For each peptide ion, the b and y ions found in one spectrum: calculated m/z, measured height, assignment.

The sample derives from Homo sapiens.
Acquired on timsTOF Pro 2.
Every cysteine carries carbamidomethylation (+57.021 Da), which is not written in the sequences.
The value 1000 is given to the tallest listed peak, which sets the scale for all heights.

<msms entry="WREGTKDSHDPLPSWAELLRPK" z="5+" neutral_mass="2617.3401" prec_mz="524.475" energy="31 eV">
<mz_values>244.1656 437.2143 472.2303 506.8005 513.3508 549.2598 550.3166 598.8430 606.7733 626.4348 655.2996 655.3850 703.9114 711.8417 755.4774 758.3944 803.8840 826.5145 873.4213 960.4534 1012.5938 1099.6259 1196.6786 1212.5392</mz_values>
<intensity_values>491 740 469 559 282 774 638 503 1000 480 554 610 452 446 424 328 571 616 322 51 441 203 412 271</intensity_values>
<label>"y2" "b7^2+" "b3" "y8^2+" "y4" "b9^2+" "y9^2+" "y10^2+" "b10^2+" "y5" "b11^2+" "y11^2+" "y12^2+" "b12^2+" "y6" "b6" "b14^2+" "y7" "b7" "b8" "y8" "y9" "y10" "b10"</label>
</msms>

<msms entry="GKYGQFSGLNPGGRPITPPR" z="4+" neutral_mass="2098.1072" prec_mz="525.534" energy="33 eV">
<mz_values>369.2245 406.2085 447.2694 470.2722 475.7802 524.3065 534.2671 581.3280 583.3562 637.8701 666.3807 680.4090 681.3355 709.8968 783.4310 825.3890 938.4730 950.5530 957.5027 1052.5160</mz_values>
<intensity_values>701 222 299 313 584 1000 215 440 370 81 218 605 352 296 366 423 106 246 172 141</intensity_values>
<label>"y3" "b4" "y8^2+" "y4" "y9^2+" "y10^2+" "b5" "y11^2+" "y5" "y12^2+" "y13^2+" "y6" "b6" "y14^2+" "y15^2+" "b8" "b9" "y9" "y18^2+" "b10"</label>
</msms>

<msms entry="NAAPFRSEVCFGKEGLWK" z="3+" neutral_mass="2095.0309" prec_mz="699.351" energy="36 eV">
<mz_values>333.1921 409.2320 632.3402 873.4213 920.4642 955.9827 964.5251 1124.5558</mz_values>
<intensity_values>409 1000 391 435 530 591 487 374</intensity_values>
<label>"y2" "y7^2+" "y5" "b8" "y15^2+" "y16^2+" "y8" "y9"</label>
</msms>

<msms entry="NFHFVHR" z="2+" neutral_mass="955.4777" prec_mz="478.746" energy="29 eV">
<mz_values>312.1779 399.1775 411.2463 546.2460 558.3147 645.3143 695.3736 782.3733 842.4420</mz_values>
<intensity_values>372 511 1000 277 936 819 500 351 96</intensity_values>
<label>"y2" "b3" "y3" "b4" "y4" "b5" "y5" "b6" "y6"</label>
</msms>

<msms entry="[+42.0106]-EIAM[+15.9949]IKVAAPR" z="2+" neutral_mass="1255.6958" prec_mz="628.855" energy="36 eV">
<mz_values>503.2170 513.3143 641.4093 744.3961 754.4934 1082.5914</mz_values>
<intensity_values>303 1000 523 178 428 295</intensity_values>
<label>"b4" "y5" "y6" "b6" "y7" "b10"</label>
</msms>

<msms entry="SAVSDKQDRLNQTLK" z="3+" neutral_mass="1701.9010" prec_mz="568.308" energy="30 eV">
<mz_values>345.1768 436.7693 622.3595 671.8391 679.8730 716.3574 716.4301 723.3890 772.9232 778.9050 1243.7117</mz_values>
<intensity_values>846 1000 523 492 746 608 362 800 608 246 584</intensity_values>
<label>"b4" "y7^2+" "y10^2+" "b12^2+" "y11^2+" "b7" "y6" "y12^2+" "y13^2+" "b14^2+" "y10"</label>
</msms>

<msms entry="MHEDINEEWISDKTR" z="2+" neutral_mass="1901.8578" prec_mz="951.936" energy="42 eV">
<mz_values>398.1493 404.2616 513.1762 519.2885 606.3206 626.2603 719.4046 869.3458 905.4839 998.3884 1277.6121 1390.6962 1499.6107 1505.7230</mz_values>
<intensity_values>495 813 701 467 439 776 664 654 458 822 318 1000 187 617</intensity_values>
<label>"b3" "y3" "b4" "y4" "y5" "b5" "y6" "b7" "y7" "b8" "y10" "y11" "b12" "y12"</label>
</msms>

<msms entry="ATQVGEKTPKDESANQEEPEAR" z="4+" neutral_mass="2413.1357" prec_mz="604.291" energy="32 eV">
<mz_values>301.1506 472.2514 601.2940 730.3366 907.4318 1155.6005</mz_values>
<intensity_values>586 1000 445 273 484 516</intensity_values>
<label>"b3" "y4" "y5" "y6" "b17^2+" "b11"</label>
</msms>

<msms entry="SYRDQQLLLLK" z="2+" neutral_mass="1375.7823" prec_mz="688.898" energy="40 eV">
<mz_values>260.1969 373.2809 486.3650 599.4490 778.3478 855.5662 891.4319 970.5931 1004.5160 1117.6000 1230.6841</mz_values>
<intensity_values>638 1000 335 243 238 146 357 297 222 324 303</intensity_values>
<label>"y2" "y3" "y4" "y5" "b6" "y7" "b7" "y8" "b8" "b9" "b10"</label>
</msms>

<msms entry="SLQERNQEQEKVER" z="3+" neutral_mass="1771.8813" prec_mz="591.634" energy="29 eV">
<mz_values>458.2245 531.3250 614.3256 660.3675 722.8606 728.3686 786.8899 788.4261 799.8921 856.4272 917.4687</mz_values>
<intensity_values>740 362 764 1000 732 244 740 465 701 244 764</intensity_values>
<label>"b4" "y4" "b5" "y5" "y11^2+" "b6" "y12^2+" "y6" "b13^2+" "b7" "y7"</label>
</msms>